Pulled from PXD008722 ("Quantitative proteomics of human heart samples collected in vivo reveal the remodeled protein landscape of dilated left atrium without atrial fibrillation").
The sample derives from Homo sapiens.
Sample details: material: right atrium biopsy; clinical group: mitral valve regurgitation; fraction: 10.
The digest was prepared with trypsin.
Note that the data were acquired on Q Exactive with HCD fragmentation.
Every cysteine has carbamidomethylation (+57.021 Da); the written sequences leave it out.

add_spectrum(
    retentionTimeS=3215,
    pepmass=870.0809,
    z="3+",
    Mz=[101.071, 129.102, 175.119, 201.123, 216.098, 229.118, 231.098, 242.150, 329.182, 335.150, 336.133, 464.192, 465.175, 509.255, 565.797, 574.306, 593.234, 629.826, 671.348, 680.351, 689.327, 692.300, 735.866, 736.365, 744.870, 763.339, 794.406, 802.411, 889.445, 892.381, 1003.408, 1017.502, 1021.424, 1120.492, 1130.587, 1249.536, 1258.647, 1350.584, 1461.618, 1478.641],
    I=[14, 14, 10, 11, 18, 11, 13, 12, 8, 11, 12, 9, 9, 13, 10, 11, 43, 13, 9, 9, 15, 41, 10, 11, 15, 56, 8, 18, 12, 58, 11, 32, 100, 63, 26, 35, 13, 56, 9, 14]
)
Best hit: KKMDADLSQLQTEVEEAVQ[Deamidated]ECR
Confidence: 0.98
Elemental formula: C106H178N30O42S2 | Bond coverage: 18 of 21 | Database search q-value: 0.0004 | Taxon: Homo sapiens | Measured neutral mass: 2607.221 Da
Peak annotations:
immonium Q	101.071
b2++	129.102
y1+	175.119
internal LS	201.123
internal SQ	216.098
internal DL	229.118
internal TE	231.098
internal QL	242.150
internal LSQ	329.182
y2+	335.150
y3+	464.192
b9++	509.255
b10++	565.797
b5+	574.306
y4+	593.234
b11++	629.826
b12-H2O++	671.348
b12++	680.351
b6+	689.327
y5+	692.300
b13-H2O++	735.866
b13-NH3++	736.365
b13++	744.870
y6+	763.339
b14++	794.406
b7+	802.411
b8+	889.445
y7+	892.381
y8-H2O+	1003.408
b9+	1017.502
y8+	1021.424
y9+	1120.492
b10+	1130.587
y10+	1249.536
b11+	1258.647
y11+	1350.584
y12-NH3+	1461.618
y12+	1478.641